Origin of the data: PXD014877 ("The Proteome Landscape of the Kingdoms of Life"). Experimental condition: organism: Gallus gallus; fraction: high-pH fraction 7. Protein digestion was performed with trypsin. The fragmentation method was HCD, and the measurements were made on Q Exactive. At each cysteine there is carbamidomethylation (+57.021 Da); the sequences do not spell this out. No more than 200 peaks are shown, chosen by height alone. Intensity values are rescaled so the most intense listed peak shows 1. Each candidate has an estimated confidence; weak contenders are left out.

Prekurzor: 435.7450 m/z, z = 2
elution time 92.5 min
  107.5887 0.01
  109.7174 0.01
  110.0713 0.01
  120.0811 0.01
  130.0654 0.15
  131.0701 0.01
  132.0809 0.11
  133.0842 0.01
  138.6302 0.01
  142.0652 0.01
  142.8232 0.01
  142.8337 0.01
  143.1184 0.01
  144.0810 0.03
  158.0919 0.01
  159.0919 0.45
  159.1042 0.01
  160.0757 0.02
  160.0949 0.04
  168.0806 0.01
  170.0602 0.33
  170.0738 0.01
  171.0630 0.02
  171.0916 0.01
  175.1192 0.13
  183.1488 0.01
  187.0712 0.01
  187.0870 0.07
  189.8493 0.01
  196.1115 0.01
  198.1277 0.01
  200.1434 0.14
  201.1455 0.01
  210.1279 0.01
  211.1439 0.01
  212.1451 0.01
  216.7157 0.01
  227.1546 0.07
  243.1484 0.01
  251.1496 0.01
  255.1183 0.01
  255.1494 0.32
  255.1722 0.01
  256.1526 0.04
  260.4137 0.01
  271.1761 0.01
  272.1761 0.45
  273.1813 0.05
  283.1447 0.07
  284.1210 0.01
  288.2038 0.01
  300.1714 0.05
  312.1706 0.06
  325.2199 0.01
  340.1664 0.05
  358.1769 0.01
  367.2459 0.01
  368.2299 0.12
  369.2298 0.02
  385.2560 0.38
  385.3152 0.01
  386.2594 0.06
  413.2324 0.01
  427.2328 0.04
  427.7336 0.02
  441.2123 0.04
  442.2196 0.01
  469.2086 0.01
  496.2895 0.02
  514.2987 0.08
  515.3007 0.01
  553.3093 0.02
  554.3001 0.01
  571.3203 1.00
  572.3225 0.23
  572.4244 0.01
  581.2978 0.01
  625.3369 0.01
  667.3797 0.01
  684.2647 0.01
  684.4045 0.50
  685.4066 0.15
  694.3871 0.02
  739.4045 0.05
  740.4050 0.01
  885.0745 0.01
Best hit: WLGEPLR
Chance of being right: 0.99
Chemical formula: C41H63N11O10
Calculated monoisotopic mass: 869.4759 Da
Share of listed intensity explained: 68%
Cleavages seen: 6 of 6
Explained peaks: 158.0919 -> y1-NH3; 159.0919 -> imm. W; 160.0949 -> imm. W M+1; 175.1192 -> y1; 183.1488 -> int PL-CO; 187.0712 -> int GE; 211.1439 -> int PL; 271.1761 -> y2-NH3; 272.1761 -> a2; 273.1813 -> a2 M+1; 288.2038 -> y2; 300.1714 -> b2; 367.2459 -> y3-H2O; 368.2299 -> y3-NH3; 369.2298 -> y3-NH3 M+1; 385.2560 -> y3; 386.2594 -> y3 M+1; 427.2328 -> parent-NH3++; 427.7336 -> parent-NH3++ M+1; 496.2895 -> y4-H2O; 514.2987 -> y4; 515.3007 -> y4 M+1; 553.3093 -> y5-H2O; 571.3203 -> y5; 572.3225 -> y5 M+1; 667.3797 -> y6-NH3; 684.4045 -> y6; 685.4066 -> y6 M+1